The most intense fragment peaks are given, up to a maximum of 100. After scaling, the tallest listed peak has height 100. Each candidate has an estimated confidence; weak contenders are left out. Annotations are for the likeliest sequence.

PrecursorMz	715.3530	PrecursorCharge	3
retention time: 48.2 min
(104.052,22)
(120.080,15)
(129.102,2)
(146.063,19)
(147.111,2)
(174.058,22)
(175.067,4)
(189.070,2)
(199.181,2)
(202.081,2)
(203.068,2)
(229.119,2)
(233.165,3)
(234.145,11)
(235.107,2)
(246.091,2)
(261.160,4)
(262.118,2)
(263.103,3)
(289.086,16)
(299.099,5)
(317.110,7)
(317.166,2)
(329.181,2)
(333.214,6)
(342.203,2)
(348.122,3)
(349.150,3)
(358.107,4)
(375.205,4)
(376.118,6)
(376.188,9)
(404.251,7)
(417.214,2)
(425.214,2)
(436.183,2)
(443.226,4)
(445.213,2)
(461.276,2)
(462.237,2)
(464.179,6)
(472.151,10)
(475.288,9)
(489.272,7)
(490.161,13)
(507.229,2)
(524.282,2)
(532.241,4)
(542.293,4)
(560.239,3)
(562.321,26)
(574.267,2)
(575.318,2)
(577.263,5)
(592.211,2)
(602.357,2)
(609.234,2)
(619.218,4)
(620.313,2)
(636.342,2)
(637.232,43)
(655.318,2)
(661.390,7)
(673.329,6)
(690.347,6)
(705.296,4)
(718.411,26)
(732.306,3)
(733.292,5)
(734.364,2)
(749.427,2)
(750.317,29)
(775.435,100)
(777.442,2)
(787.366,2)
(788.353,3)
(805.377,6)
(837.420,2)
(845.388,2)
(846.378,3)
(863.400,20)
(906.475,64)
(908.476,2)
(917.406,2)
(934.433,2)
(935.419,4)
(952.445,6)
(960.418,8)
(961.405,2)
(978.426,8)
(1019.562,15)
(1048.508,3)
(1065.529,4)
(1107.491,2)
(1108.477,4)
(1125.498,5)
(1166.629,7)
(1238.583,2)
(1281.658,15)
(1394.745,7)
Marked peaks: 775.435: y(9), 906.475: y(10), 637.232: b(5), 750.317: b(6), 562.321: y(6), 718.411: y(8), 174.058: b(1), 104.052: Imm-M, 863.400: b(7), 146.063: a(1), 289.086: b(2), 120.080: Imm-F, 1281.658: y(13), 1019.562: y(11), 490.161: b(4), 234.145: y(2), 472.151: b(4)-H2O, 475.288: y(5), 376.188: internal IDF, 960.418: b(8)-H2O, 978.426: b(8), 661.390: y(7), 1394.745: y(14), 404.251: y(4), 489.272: internal FLID, 1166.629: y(12), 317.110: internal DSN, 333.214: y(3), 464.179: internal DSNF, 376.118: b(3), 1125.498: b(9), 733.292: b(6)-NH3, 299.099: internal DSN-H2O, 358.107: b(3)-H2O, 1108.477: b(9)-NH3, 619.218: b(5)-H2O, 261.160: internal FL, 375.205: internal NFL, 732.306: b(6)-H2O, 846.378: b(7)-NH3, 348.122: a(3), 263.103: internal DF, 349.150: internal SNF, 233.165: internal FL-CO, 342.203: internal LID, 462.237: internal SNFL, 147.111: y(1), 845.388: b(7)-H2O, 961.405: b(8)-NH3, 609.234: a(5), 246.091: internal MGG, 507.229: internal DFLM, 202.081: internal SN, 229.119: internal ID, 129.102: y(1)-H2O, 189.070: internal MG, 1107.491: b(9)-H2O, 235.107: internal DF-CO, 203.068: internal DS, 1238.583: b(10), 262.118: internal NF, 329.181: internal VSAA
Proposed sequence: [+42.0106]-MDSNFLIDFLMGGVSAAVSK
Estimated confidence: confident, 99%
Calculated mass: 2143.0330 Da; Error: +2.0 ppm; Bond coverage: 19 of 19; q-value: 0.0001; Measured neutral mass: 2143.037 Da

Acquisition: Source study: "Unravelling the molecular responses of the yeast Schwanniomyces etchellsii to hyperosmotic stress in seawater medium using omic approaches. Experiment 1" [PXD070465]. The sample: organism: Schwanniomyces etchellsii; strain: CECT 11406; material: yeast cells. Proteins were proteolysed with trypsin. Run on TripleTOF 6600+.